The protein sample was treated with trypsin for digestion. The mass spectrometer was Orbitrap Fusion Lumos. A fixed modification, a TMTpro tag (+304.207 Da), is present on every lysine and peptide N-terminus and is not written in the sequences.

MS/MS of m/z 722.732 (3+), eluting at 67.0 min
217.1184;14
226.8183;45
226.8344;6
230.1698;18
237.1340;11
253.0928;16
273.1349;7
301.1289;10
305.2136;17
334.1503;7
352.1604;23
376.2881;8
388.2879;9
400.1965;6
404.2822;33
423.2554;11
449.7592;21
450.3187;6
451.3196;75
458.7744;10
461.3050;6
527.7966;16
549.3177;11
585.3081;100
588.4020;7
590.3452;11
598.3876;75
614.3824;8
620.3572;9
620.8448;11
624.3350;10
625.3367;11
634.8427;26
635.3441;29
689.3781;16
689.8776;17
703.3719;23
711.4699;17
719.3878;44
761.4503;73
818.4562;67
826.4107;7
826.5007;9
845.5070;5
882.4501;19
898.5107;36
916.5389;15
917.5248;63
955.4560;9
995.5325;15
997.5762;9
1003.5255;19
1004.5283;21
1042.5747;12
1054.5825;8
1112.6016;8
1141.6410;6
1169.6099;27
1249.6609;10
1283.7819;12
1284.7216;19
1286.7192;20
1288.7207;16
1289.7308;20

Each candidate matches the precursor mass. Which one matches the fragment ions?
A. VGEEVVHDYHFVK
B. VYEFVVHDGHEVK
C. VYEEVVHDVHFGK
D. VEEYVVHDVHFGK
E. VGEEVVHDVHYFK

Answer: E
Matching b and y ions: 15 for A, 2 for B, 2 for C, 2 for D and 21 for E.

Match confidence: 99%
Explained peaks: y1 = 451.3196, y2 = 598.3876, y3 = 761.4503, y4 = 898.5107, y4++ = 449.7592, y5 = 997.5762, y6 = 1112.6016, y7 = 1249.6609, y7++ = 625.3367, b1 = 404.2822, b2 = 461.3050, b3 = 590.3452, b4 = 719.3878, b5 = 818.4562, b6 = 917.5248, b7 = 1054.5825, b7++ = 527.7966, b8 = 1169.6099, b8++ = 585.3081, b9++ = 634.8427, b10++ = 703.3719, a1 = 376.2881, VH internal = 237.1340, HD internal = 253.0928, HY-CO internal = 273.1349, HY internal = 301.1289, VHD internal = 352.1604, VHY internal = 400.1965, whole tag = 305.2136, b9++ 13C = 635.3441
Likely co-fragmented peptide: VTDDFIK [z=2] - b3 = 620.3572, y3 = 711.4699, y4 = 826.5007, b5 = 882.4501, b6 = 995.5325, y6 = 1042.5747